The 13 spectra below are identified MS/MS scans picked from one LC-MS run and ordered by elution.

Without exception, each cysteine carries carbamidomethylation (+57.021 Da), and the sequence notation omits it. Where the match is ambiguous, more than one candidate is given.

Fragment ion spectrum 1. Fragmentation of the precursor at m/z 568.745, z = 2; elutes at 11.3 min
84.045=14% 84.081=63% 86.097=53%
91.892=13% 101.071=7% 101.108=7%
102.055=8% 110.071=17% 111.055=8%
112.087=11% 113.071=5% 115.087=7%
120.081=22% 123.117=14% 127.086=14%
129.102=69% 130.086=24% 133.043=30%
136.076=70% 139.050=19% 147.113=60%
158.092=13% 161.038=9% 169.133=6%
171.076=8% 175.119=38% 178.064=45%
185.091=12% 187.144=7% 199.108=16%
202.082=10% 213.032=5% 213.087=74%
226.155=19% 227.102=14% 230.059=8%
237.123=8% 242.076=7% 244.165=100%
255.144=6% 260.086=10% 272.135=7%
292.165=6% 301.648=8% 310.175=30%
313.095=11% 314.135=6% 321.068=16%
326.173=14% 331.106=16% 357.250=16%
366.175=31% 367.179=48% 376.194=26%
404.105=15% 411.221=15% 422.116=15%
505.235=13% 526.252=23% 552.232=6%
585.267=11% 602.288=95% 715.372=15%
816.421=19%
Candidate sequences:
1) CCTLPESNR (99%)
Bonds covered: 6 of 8 | Taxon: Vicugna pacos
Peak assignments: 602.288 = y5, 86.097 = L/I immonium, 175.119 = y1, 133.043 = a1, 376.194 = y3, 816.421 = y7, 321.068 = b2, 404.105 = b3-H2O, 715.372 = y6, 422.116 = b3, 84.045 = E-H2O immonium, 505.235 = y4, 158.092 = y1-NH3, 112.087 = R-NH3 immonium, 585.267 = y5-NH3, 301.648 = y5(2+), 102.055 = E immonium, 272.135 = y2-NH3, 314.135 = int. PES

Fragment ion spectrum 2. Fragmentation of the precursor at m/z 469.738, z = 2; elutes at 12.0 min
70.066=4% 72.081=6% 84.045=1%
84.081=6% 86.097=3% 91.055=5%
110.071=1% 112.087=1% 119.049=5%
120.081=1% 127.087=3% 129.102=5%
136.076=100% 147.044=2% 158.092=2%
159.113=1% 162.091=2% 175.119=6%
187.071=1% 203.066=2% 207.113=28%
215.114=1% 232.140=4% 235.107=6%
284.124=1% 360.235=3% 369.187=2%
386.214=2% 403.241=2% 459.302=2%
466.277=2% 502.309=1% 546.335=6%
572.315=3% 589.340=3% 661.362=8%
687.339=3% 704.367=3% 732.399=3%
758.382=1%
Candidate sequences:
1) YADGLFPR (85%)
2) another sequence or form (15%)
Bonds covered: 3 of 7 | Taxon: Vicugna pacos
Peak assignments: 136.076 = Y immonium, 207.113 = a2, 235.107 = b2, 175.119 = y1, 70.066 = P immonium, 589.340 = y5, 687.339 = y6-NH3, 86.097 = L/I immonium, 572.315 = y5-NH3, 704.367 = y6, 158.092 = y1-NH3, 112.087 = R-NH3 immonium, 758.382 = y7-NH3, 120.081 = F immonium, 187.071 = int. AD

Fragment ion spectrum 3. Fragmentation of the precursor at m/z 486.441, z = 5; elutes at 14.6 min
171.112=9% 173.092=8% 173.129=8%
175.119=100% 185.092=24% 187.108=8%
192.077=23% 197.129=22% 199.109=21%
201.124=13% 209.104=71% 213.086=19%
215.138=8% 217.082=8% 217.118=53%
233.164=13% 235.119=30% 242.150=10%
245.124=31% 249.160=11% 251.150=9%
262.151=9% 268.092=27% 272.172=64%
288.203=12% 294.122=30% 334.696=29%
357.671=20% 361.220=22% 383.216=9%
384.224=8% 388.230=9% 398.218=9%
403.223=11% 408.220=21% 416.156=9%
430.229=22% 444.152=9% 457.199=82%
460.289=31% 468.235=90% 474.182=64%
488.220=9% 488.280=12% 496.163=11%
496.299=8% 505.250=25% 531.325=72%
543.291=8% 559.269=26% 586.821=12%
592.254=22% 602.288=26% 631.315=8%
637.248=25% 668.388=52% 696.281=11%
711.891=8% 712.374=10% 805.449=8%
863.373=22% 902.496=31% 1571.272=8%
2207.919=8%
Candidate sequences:
1) KSVDEAESCHLAQAPHHAVVSR (99%)
Bonds covered: 12 of 21 | Taxon: Vicugna pacos
Peak assignments: 175.119 = y1, 531.325 = y5, 668.388 = y6, 460.289 = y4, 902.496 = y8, 245.124 = y2-NH3, 334.696 = y6(2+), 559.269 = b5, 361.220 = y3, 430.229 = b4, 199.109 = b2-NH3, 586.821 = y11(2+), 403.223 = y7(2+), 262.151 = y2, 805.449 = y7, 711.891 = y13(2+), 384.224 = int. LAQA

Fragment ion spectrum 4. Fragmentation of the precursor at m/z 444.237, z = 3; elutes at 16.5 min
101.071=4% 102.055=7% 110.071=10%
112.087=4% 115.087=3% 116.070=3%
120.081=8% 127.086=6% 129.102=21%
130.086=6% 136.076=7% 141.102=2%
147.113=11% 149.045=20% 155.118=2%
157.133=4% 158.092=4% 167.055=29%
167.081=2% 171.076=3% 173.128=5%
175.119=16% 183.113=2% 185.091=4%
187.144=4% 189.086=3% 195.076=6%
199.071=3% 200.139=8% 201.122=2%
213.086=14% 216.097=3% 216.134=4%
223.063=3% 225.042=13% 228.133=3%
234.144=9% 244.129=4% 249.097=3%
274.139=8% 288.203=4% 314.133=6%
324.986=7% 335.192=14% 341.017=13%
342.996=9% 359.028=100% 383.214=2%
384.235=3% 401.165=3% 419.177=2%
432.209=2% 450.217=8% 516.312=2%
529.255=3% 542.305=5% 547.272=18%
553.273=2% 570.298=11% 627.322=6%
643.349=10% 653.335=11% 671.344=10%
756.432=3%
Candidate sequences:
1) NLRGETLPDTSK (99%)
Bonds covered: 9 of 11 | Taxon: Vicugna pacos
Peak assignments: 129.102 = y1-H2O, 547.272 = y5, 335.192 = y3, 653.335 = b6-H2O, 570.298 = b5, 147.113 = y1, 643.349 = a6, 671.344 = b6, 234.144 = y2, 450.217 = y4, 274.139 = y5(2+), 200.139 = a2, 102.055 = E immonium, 130.086 = y1-NH3, 314.133 = int. PDT, 542.305 = a5, 216.134 = y2-H2O, 112.087 = R-NH3 immonium, 529.255 = y5-H2O, 228.133 = b2, 401.165 = int. PDTS, 384.235 = b3, 432.209 = y4-H2O, 553.273 = b5-NH3

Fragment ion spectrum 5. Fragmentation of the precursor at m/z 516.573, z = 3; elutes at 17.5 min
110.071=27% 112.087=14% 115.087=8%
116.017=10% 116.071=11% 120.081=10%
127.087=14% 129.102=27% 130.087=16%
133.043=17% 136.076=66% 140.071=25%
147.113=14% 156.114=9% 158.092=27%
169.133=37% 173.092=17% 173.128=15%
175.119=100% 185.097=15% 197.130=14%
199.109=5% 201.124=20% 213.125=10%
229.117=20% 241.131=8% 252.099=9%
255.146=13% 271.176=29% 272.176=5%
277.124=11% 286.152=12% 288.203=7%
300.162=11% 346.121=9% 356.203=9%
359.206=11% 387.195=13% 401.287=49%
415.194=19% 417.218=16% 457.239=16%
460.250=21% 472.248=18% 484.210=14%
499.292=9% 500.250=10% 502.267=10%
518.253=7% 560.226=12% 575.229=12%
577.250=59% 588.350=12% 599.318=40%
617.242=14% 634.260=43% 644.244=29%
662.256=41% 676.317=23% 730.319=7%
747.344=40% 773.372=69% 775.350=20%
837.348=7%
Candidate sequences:
1) REECSIPVCGQGR (99%)
Bonds covered: 9 of 12 | Taxon: Vicugna pacos
Peak assignments: 175.119 = y1, 773.372 = y7, 577.250 = y5, 634.260 = a5, 662.256 = b5, 747.344 = a6, 644.244 = b5-H2O, 158.092 = y1-NH3, 676.317 = y6, 775.350 = b6, 415.194 = b3, 133.043 = C(cam) immonium, 417.218 = y4, 112.087 = R-NH3 immonium, 387.195 = y7(2+), 560.226 = y5-NH3, 286.152 = b2, 575.229 = b4

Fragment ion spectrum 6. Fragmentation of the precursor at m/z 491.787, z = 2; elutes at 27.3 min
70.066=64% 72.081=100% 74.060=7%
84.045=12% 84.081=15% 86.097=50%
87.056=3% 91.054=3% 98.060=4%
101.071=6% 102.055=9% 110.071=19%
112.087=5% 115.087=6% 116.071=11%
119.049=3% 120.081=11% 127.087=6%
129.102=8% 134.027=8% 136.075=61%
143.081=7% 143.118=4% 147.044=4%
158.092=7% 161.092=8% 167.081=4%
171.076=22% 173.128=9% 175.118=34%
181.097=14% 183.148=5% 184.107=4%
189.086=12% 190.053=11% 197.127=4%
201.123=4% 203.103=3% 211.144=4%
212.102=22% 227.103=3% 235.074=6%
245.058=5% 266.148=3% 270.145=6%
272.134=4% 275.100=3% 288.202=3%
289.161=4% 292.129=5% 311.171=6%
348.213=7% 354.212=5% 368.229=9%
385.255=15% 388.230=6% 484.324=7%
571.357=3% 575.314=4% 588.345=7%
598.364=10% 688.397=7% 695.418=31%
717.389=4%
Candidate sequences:
1) STVPNVPIR (99%)
Bonds covered: 7 of 8 | Taxon: Vicugna pacos
Peak assignments: 72.081 = V immonium, 70.066 = P immonium, 86.097 = L/I immonium, 175.118 = y1, 695.418 = y6, 212.102 = int. PN, 171.076 = b2-H2O, 385.255 = y3, 189.086 = b2, 598.364 = y5, 368.229 = y3-NH3, 173.128 = int. TV-CO, 161.092 = a2, 74.060 = T immonium, 158.092 = y1-NH3, 484.324 = y4, 348.213 = y6(2+), 311.171 = int. VPN, 270.145 = b3-H2O, 112.087 = R-NH3 immonium, 183.148 = int. PI-CO, 201.123 = int. TV, 184.107 = int. PN-CO, 211.144 = int. PI, 197.127 = int. VP, 288.202 = y2, 87.056 = N immonium

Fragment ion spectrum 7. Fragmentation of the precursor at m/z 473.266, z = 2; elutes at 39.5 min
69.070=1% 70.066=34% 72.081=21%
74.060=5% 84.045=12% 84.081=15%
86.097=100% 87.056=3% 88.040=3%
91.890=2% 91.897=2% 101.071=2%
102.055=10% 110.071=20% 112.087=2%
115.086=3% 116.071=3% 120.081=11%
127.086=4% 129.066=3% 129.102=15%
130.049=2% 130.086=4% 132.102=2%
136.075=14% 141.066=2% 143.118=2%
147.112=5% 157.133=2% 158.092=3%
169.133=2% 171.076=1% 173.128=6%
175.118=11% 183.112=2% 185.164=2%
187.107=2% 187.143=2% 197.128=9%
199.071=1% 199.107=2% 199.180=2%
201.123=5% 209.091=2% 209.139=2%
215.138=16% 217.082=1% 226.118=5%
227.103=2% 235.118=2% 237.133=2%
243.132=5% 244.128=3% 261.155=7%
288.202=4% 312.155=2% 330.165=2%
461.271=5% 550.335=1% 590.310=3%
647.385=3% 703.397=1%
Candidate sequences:
1) ELLESLNK (98%)
Bonds covered: 5 of 7 | Taxon: Vicugna pacos
Peak assignments: 86.097 = L/I immonium, 215.138 = a2, 84.081 = K-NH3 immonium, 129.102 = y1-H2O, 84.045 = E-H2O immonium, 102.055 = a1, 261.155 = y2, 243.132 = b2, 147.112 = y1, 461.271 = y4, 130.086 = y1-NH3, 244.128 = y2-NH3, 590.310 = y5, 87.056 = N immonium, 312.155 = int. LES-H2O, 330.165 = int. LES, 703.397 = y6

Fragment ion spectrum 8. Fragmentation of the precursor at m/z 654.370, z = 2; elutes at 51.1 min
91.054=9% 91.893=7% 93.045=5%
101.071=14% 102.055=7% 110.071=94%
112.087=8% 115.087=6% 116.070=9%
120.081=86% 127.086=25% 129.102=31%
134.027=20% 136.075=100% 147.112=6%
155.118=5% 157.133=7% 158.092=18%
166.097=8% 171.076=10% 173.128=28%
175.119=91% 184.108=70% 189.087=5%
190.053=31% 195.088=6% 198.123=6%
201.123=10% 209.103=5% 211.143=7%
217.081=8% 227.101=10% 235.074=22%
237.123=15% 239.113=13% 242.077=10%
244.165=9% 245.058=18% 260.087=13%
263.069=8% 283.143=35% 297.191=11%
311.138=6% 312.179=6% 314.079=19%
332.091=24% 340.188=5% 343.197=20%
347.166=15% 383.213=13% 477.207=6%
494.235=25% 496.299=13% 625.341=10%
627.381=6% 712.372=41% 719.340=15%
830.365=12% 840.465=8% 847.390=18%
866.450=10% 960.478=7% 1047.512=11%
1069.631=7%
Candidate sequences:
1) HTELSIPELLR (90%)
Bonds covered: 3 of 10 | Taxon: Vicugna pacos
Peak assignments: 110.071 = H immonium, 175.119 = y1, 158.092 = y1-NH3, 239.113 = b2, 112.087 = R-NH3 immonium, 102.055 = E immonium, 1069.631 = y9, 627.381 = y5

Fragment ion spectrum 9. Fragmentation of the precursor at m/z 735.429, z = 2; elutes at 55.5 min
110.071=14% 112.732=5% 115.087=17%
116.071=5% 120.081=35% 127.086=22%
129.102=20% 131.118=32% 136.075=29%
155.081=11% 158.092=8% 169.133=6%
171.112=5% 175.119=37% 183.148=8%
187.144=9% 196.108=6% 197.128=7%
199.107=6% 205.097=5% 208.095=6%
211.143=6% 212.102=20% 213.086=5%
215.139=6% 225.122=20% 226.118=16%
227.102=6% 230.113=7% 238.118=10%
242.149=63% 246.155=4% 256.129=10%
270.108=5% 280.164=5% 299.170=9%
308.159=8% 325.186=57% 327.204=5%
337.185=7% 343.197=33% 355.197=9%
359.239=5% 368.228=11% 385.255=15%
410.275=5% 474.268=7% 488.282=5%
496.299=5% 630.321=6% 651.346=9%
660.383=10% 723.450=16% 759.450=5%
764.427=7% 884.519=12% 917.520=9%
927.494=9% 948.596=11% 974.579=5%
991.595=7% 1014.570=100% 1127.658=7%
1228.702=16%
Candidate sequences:
1) LQTLPGTVFQPLR (99%)
Bonds covered: 8 of 12 | Taxon: Vicugna pacos
Peak assignments: 1014.570 = y9, 242.149 = b2, 325.186 = b3-H2O, 175.119 = y1, 120.081 = F immonium, 343.197 = b3, 127.086 = int. PG-CO, 212.102 = int. QT-H2O, 225.122 = b2-NH3, 226.118 = int. QP, 1228.702 = y11, 385.255 = y3, 155.081 = int. PG, 368.228 = y3-NH3, 256.129 = int. PGT, 238.118 = int. PGT-H2O, 660.383 = y5, 355.197 = int. PGTV, 187.144 = int. TL-CO, 917.520 = y8, 183.148 = int. LP-CO, 158.092 = y1-NH3, 1127.658 = y10, 230.113 = int. QT, 197.128 = int. TL-H2O, 215.139 = int. TL, 630.321 = int. PGTVFQ, 211.143 = int. LP, 759.450 = y6

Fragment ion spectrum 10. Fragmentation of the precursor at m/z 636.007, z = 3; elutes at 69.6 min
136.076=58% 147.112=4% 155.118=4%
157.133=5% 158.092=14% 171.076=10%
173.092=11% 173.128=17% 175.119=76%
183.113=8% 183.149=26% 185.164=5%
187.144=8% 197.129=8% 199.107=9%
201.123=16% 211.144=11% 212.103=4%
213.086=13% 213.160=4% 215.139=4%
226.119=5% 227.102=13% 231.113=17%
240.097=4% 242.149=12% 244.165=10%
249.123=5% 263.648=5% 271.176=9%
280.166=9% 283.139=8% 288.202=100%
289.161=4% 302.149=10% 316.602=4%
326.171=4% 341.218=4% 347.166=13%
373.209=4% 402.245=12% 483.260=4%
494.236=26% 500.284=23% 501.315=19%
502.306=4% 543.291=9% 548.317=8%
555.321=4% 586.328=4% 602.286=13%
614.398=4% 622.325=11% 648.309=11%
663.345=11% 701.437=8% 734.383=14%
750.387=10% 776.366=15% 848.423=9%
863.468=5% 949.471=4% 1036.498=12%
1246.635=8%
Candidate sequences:
1) AGLFTAVPLSTNAYPDLR (99%)
Bonds covered: 10 of 17 | Taxon: Vicugna pacos
Peak assignments: 288.202 = y2, 175.119 = y1, 136.076 = Y immonium, 183.149 = int. PL-CO, 500.284 = y4, 231.113 = int. FT-H2O, 173.128 = int. LS-CO, 201.123 = int. LS, 158.092 = y1-NH3, 734.383 = y6, 213.086 = int. PD, 242.149 = b3, 1036.498 = y9, 211.144 = int. PL, 663.345 = y5, 173.092 = int. TA, 543.291 = b6-H2O, 271.176 = y2-NH3, 848.423 = y7, 197.129 = int. VP, 183.113 = int. LS-H2O, 1246.635 = y11, 249.123 = int. FT, 483.260 = y4-NH3, 949.471 = y8, 326.171 = int. PDL

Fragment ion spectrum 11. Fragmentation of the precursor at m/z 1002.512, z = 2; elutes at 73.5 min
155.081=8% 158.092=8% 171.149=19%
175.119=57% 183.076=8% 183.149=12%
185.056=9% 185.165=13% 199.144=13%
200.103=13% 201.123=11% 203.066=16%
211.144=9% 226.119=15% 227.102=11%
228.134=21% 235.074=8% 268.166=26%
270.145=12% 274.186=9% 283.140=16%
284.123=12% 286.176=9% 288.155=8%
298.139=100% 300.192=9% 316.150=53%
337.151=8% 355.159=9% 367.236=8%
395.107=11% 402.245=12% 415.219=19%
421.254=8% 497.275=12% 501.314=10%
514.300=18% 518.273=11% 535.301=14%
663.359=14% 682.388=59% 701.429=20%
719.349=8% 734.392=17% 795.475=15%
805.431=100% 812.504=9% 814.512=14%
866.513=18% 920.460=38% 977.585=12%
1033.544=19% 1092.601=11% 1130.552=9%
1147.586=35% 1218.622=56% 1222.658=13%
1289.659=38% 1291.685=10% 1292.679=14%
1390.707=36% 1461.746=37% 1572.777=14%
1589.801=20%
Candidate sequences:
1) DSLVQATAANLDAAQNFVR (99%)
Bonds covered: 17 of 18 | Taxon: Vicugna pacos
Peak assignments: 805.431 = y7, 298.139 = b3-H2O, 175.119 = y1, 1218.622 = y11, 316.150 = b3, 920.460 = y8, 1289.659 = y12, 1461.746 = y14, 1390.707 = y13, 1147.586 = y10, 228.134 = int. VQ, 1589.801 = y15, 1033.544 = y9, 415.219 = b4, 734.392 = y6, 203.066 = b2, 535.301 = y4, 663.359 = y5, 1572.777 = y15-NH3, 200.103 = int. QA, 201.123 = int. SL, 518.273 = y4-NH3, 185.056 = b2-H2O, 1130.552 = y10-NH3, 300.192 = int. SLV, 274.186 = y2, 421.254 = y3, 288.155 = a3, 158.092 = y1-NH3

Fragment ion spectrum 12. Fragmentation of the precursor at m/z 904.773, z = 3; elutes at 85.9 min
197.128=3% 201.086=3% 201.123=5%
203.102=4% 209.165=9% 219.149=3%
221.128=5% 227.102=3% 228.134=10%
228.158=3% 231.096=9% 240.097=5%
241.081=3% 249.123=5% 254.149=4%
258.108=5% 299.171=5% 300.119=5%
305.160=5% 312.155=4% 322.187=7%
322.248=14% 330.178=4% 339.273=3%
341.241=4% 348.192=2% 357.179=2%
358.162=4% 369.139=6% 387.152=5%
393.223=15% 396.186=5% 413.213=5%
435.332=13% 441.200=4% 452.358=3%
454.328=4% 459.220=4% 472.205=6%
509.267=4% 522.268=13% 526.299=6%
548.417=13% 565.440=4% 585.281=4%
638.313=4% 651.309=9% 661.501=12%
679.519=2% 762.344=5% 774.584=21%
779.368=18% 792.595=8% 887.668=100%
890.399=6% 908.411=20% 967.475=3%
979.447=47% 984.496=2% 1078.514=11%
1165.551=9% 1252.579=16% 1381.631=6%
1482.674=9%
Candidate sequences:
1) GQLNLEDITFVTESSVAEQEEAFR (99%)
Bonds covered: 16 of 23 | Taxon: Vicugna pacos
Peak assignments: 979.447 = y8, 908.411 = y7, 779.368 = y6, 1252.579 = y11, 393.223 = y3, 522.268 = y4, 1078.514 = y9, 228.134 = int. LN, 1165.551 = y10, 231.096 = int. TE, 1482.674 = y13, 651.309 = y5, 322.187 = y2, 472.205 = int. NLED, 369.139 = int. EQE-H2O, 526.299 = b5, 1381.631 = y12, 890.399 = y7-H2O, 240.097 = int. EQ-H2O, 299.171 = b3, 305.160 = y2-NH3, 201.123 = int. VT, 396.186 = b4-NH3, 221.128 = int. TF-CO, 387.152 = int. EQE, 762.344 = y6-NH3, 249.123 = int. TF, 413.213 = b4, 258.108 = int. EQ, 638.313 = b6-NH3, 358.162 = int. LED, 330.178 = int. TFV-H2O, 203.102 = int. TE-CO, 509.267 = b5-NH3, 201.086 = int. AE, 967.475 = b9-NH3, 348.192 = int. TFV, 984.496 = b9, 357.179 = int. NLE

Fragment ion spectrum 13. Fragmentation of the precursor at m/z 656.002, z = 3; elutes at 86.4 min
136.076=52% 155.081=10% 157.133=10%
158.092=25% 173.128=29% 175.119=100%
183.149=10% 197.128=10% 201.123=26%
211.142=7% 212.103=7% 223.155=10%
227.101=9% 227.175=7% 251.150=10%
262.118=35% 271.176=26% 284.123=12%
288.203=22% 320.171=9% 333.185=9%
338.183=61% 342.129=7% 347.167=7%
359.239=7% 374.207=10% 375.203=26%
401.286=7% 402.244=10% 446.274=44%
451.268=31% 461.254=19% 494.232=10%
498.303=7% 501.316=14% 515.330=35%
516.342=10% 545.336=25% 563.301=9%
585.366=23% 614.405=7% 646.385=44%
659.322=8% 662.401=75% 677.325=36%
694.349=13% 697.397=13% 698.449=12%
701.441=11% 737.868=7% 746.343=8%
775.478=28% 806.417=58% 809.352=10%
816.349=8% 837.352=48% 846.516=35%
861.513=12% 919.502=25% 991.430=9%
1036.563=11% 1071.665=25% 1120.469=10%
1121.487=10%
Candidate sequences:
1) (pyro)-QLVHTDCPGEALFNLLR (99%)
Bonds covered: 11 of 16 | Taxon: Vicugna pacos
Peak assignments: 175.119 = y1, 662.401 = y5, 338.183 = int. VHT, 837.352 = b7, 677.325 = b6, 846.516 = y7, 515.330 = y4, 451.268 = int. LVHT, 775.478 = y6, 375.203 = int. LFN, 271.176 = y2-NH3, 158.092 = y1-NH3, 288.203 = y2, 461.254 = b4, 284.123 = int. PGE, 1120.469 = b10, 197.128 = a2, 991.430 = b9, 320.171 = int. VHT-H2O, 401.286 = y3, 498.303 = y4-NH3

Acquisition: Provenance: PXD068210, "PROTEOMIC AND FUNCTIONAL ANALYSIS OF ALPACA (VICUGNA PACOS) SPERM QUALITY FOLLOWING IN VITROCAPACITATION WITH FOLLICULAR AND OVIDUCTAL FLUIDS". The analysed material came from Vicugna pacos. The sample: material: follicular fluid; time: preovulatory (7-9 mm follicles). The proteins had been digested by trypsin. How were the spectra acquired? On Q Exactive, using HCD.